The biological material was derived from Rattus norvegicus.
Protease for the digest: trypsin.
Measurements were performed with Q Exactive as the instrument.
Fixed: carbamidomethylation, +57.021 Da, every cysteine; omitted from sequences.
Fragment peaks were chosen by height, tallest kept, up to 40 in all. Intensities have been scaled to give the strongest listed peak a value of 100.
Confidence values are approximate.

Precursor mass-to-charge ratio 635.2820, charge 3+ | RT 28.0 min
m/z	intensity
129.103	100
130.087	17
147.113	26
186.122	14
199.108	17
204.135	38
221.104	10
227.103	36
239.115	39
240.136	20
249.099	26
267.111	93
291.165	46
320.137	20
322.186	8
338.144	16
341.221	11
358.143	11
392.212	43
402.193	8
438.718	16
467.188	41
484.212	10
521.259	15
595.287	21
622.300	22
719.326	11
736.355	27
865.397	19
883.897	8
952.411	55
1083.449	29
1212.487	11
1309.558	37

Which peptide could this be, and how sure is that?
1) HEAEKPEMSENTETSGK (confidence 99%)

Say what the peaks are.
[(129.10, "y1-H2O"), (130.09, "y1-NH3"), (147.11, "y1"), (186.12, "y2-H2O"), (199.11, "internal PE-CO"), (204.14, "y2"), (227.10, "internal PE"), (239.12, "a2"), (249.10, "b2-H2O"), (267.11, "b2"), (291.17, "y3"), (320.14, "b3-H2O"), (338.14, "b3"), (358.14, "internal PEM"), (392.21, "y4"), (402.19, "b7-H2O^2+"), (467.19, "b4"), (521.26, "y5"), (595.29, "b5"), (622.30, "y6"), (719.33, "y13^2+"), (736.36, "y7"), (865.40, "y8"), (883.90, "y16^2+"), (952.41, "b8"), (1083.45, "y10"), (1212.49, "y11"), (1309.56, "y12")]

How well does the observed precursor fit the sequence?
Referenced to the computed m/z of 635.2828, the error is -1.2 ppm.

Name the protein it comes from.
LIM domain and actin-binding protein 1 (Lima1, F1LR10), residues 170 to 186.